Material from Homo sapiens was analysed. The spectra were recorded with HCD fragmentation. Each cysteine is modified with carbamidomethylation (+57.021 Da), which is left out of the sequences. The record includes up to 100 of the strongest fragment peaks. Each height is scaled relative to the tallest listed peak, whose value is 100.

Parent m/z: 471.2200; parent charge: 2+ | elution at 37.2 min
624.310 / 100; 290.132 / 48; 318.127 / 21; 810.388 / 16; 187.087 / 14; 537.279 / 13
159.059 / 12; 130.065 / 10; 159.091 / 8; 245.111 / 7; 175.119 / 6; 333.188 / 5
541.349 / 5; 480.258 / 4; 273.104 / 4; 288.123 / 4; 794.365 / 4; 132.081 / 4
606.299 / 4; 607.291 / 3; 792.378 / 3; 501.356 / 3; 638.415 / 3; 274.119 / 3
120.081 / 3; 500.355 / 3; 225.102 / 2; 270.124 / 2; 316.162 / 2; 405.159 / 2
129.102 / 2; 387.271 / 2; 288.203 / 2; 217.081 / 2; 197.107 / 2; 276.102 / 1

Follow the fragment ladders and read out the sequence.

Charge 2+ and m/z 471.2200 put the neutral mass of the precursor at 940.425 Da.

y ions in order from the C-terminus, measured from water plus a proton (19.018):
y1 175.119: +156.101 = R
y3 333.188: +158.069 = a gap (could be A + S, or G + T, in either order)
y4 480.258: +147.070 = F
y5 537.279: +57.021 = G
y6 624.310: +87.031 = S
y7 810.388: +186.078 = W
From: last y ion; to: whole peptide (MH+); difference: 131.04 = M

b series | from N-terminus | start H+ (1.007):
b2 318.127: +317.120 = a gap (could be M + W, in either order)
b3 405.159: +87.032 = S

These singly charged ions give only part of the sequence: MWSGF<158.069>R.

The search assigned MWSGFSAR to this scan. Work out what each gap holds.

158.069 = SA (calculated 158.069)
Whole peptide: calculated 940.423 Da, measured 940.425.

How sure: confident, 99%
Explained peaks:
175.119 → y1
333.188 → y3
480.258 → y4
537.279 → y5
624.310 → y6
810.388 → y7
318.127 → b2
405.159 → b3
316.162 → y3-NH3
606.299 → y6-H2O
792.378 → y7-H2O
290.132 → a2
274.119 → int(WS)
120.081 → imm F
159.091 → imm W